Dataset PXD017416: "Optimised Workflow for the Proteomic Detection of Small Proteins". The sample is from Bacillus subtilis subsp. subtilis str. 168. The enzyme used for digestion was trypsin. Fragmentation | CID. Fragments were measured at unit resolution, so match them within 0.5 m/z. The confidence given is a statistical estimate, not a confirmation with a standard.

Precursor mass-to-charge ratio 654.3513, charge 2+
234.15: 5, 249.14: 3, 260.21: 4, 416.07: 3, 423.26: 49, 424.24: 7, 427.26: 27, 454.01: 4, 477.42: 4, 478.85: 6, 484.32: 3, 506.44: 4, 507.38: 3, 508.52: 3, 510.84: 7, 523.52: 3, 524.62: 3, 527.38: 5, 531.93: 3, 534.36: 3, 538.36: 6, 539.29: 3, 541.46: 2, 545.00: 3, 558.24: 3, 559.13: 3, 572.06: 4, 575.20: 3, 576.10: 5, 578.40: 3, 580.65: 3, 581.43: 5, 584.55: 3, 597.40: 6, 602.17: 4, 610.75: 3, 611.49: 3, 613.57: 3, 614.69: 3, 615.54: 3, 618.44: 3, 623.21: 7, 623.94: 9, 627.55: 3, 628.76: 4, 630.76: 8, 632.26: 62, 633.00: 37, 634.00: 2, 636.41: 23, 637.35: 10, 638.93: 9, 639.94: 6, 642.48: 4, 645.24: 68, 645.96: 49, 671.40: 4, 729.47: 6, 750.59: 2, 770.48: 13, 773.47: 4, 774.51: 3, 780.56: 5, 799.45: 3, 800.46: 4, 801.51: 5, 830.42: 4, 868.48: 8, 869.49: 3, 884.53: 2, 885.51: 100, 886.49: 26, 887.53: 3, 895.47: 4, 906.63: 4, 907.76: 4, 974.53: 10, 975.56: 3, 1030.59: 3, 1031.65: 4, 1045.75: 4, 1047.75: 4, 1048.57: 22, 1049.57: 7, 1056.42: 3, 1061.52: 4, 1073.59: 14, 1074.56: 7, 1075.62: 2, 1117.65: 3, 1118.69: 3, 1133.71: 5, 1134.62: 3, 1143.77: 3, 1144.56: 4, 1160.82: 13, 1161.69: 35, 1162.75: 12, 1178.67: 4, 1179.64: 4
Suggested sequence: NSAERLVDYLK
Posterior probability: 0.99
Other candidates: none found
Molecular formula: C57H94N16O19
Precursor error: -0.1 ppm
Source protein: Uncharacterized NAD(P)H oxidoreductase YrkL (yrkL, P54439)
Measured neutral mass: 1306.688 Da
Residues whose order the peaks leave open: N1-E4
Assigned peaks:
260.21 → y2
423.26 → y3
538.36 → y4
906.63 → y7
558.24 → b5
671.40 → b6
770.48 → b7
885.51 → b8
1048.57 → b9
1161.69 → b10
868.48 → b8-NH3
1030.59 → b9-H2O
645.24 → precursor-H2O²⁺
424.24 → y3 iso1
869.49 → b8-NH3 iso1
886.49 → b8 iso1
1049.57 → b9 iso1
1162.75 → b10 iso1